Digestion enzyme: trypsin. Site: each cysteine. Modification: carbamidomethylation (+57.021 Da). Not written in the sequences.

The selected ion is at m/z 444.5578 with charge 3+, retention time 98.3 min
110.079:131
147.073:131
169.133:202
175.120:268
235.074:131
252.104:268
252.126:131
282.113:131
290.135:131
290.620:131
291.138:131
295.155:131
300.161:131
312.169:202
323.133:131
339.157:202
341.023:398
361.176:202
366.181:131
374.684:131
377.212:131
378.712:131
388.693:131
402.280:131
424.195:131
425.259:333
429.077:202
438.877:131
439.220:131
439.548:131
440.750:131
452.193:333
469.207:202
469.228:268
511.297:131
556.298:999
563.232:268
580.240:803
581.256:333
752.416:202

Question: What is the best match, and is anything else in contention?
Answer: NHAEQPVMIHR [0.99]

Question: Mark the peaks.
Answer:
175.120: y1
235.074: b2-NH3
252.104: b2
282.113: b5-NH3^2
290.620: b5^2
295.155: a3
312.169: y2
323.133: b3
339.157: b6^2
388.693: b7^2
424.195: a4
425.259: y3
438.877: parent-NH3^3
440.750: y7^2
452.193: b4
556.298: y4
563.232: b5-NH3
580.240: b5
752.416: y6

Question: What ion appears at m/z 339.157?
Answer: Peak m/z 339.157 -> b6^2: the first 6 residues (NHAEQP), charge 2+.

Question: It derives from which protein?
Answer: Threonine--tRNA ligase (thrS, P56071, Helicobacter pylori), residues 477 to 487.

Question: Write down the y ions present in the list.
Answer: y1, y2, y3, y4, y6 and y7.